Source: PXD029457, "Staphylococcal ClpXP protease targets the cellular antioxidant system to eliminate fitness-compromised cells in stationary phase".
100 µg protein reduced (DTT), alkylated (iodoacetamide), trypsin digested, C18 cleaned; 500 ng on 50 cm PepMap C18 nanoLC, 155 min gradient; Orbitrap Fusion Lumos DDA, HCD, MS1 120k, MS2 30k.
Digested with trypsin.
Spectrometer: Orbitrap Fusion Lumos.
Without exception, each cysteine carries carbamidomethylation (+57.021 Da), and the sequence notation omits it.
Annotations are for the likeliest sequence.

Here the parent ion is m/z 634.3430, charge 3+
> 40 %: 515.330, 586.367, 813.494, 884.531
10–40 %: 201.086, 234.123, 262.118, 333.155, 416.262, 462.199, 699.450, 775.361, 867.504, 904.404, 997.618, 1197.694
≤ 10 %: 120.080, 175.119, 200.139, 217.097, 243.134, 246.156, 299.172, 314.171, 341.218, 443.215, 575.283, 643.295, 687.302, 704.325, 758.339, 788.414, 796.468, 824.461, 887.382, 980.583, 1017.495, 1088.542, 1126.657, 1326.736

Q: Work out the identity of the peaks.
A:
immonium F: 120.080
y1: 175.119
int. AE: 201.086
a2: 234.123
int. EI: 243.134
y2: 246.156
b2: 262.118
int. IAN: 299.172
int. AEI: 314.171
b3: 333.155
int. AVK(+42.01): 341.218
y3: 416.262
int. AEIE: 443.215
b4: 462.199
y4: 515.330
b5: 575.283
y5: 586.367
b6-NH3: 687.302
y6: 699.450
b6: 704.325
b7-NH3: 758.339
b7: 775.361
y7-NH3: 796.468
y7: 813.494
y8-NH3: 867.504
y8: 884.531
b8-NH3: 887.382
b8: 904.404
y9-NH3: 980.583
y9: 997.618
b9: 1017.495
y10: 1126.657
y11: 1197.694
y12: 1326.736

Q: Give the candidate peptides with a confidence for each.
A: NFAEIEAEIANLAVK(+42.01)AR (probable, 90%)

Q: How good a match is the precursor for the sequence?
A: The mass error is +0.9 ppm, as the calculated m/z is 634.3424.

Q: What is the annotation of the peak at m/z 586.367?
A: The peak at m/z 586.367 belongs to y5, i.e. the last 5 residues (AVKAR), charge 1+.